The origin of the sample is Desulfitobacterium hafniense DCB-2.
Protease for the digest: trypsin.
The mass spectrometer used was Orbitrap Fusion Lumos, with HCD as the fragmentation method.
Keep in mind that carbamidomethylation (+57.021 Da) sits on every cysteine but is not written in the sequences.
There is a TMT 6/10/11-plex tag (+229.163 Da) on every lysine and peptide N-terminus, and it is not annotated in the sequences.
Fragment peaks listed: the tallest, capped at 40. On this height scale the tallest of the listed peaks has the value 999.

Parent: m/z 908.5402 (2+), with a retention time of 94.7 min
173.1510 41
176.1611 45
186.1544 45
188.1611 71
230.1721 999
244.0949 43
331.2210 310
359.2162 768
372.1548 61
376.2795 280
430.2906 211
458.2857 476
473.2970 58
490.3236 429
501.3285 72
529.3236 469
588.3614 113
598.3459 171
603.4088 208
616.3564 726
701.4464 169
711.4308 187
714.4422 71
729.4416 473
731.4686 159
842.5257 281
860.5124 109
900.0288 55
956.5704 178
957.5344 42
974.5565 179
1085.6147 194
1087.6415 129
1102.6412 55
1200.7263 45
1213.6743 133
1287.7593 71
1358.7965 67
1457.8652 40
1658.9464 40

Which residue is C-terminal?
K (lysine).

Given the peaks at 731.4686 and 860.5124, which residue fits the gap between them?
A gap of 129.0438 fits glutamate (E), residue mass 129.0426.

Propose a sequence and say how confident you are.
EVASLLNEQINK, 99%

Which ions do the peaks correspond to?
whole tag at 230.1721, internal-NE at 244.0949, a(1) at 331.2210, b(1) at 359.2162, internal-NEQ at 372.1548, y(1) at 376.2795, a(2) at 430.2906, b(2) at 458.2857, y(2)-NH3 at 473.2970, y(2) at 490.3236, a(3) at 501.3285, b(3) at 529.3236, a(4) at 588.3614, b(4)-H2O at 598.3459, y(3) at 603.4088, b(4) at 616.3564, a(5) at 701.4464, b(5)-H2O at 711.4308, y(4)-NH3 at 714.4422, b(5) at 729.4416, y(4) at 731.4686, b(6) at 842.5257, y(5) at 860.5124, parent-NH3++ at 900.0288, b(7) at 956.5704, y(6)-NH3 at 957.5344, y(6) at 974.5565, b(8) at 1085.6147, y(7) at 1087.6415, y(8) at 1200.7263, b(9) at 1213.6743, y(9) at 1287.7593, y(10) at 1358.7965, y(11) at 1457.8652

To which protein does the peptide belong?
Ferritin (Dhaf_2260, B8FST0), residues 5 to 16.